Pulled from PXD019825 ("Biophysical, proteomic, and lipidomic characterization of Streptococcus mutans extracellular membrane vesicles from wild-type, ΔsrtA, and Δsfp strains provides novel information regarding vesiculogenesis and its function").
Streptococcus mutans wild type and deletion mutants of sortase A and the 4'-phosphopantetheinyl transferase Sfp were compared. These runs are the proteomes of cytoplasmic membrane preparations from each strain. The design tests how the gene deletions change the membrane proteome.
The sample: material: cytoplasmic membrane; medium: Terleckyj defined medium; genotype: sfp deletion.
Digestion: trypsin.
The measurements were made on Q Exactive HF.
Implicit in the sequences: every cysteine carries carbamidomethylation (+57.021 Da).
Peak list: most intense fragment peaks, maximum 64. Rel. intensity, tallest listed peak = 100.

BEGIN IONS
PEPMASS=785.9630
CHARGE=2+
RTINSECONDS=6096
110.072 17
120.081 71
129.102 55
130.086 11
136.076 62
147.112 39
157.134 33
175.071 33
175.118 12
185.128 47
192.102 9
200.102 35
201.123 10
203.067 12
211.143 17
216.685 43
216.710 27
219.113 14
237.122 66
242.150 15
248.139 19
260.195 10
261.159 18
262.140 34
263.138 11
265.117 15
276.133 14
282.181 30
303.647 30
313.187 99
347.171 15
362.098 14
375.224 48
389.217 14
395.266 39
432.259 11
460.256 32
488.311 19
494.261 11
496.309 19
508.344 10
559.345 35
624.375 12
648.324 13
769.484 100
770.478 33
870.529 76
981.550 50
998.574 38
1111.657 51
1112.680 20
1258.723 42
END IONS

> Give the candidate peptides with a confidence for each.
{"LAQFLQTPIAIIDK": 0.99}

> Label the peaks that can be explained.
| m/z | ion |
|---|---|
| 120.081 | Imm-F |
| 129.102 | y_1-H2O |
| 130.086 | y_1-NH3 |
| 147.112 | y_1 |
| 157.134 | a_2 |
| 185.128 | b_2 |
| 200.102 | internal AQ |
| 211.143 | internal PI |
| 242.150 | internal LQ |
| 248.139 | internal QF-CO |
| 261.159 | internal FL |
| 262.140 | y_2 |
| 276.133 | internal QF |
| 282.181 | internal PIA |
| 313.187 | b_3 |
| 347.171 | internal AQF |
| 375.224 | y_3 |
| 389.217 | internal QFL |
| 395.266 | internal PIAI |
| 432.259 | a_4 |
| 460.256 | b_4 |
| 488.311 | y_4 |
| 559.345 | y_5 |
| 769.484 | y_7 |
| 870.529 | y_8 |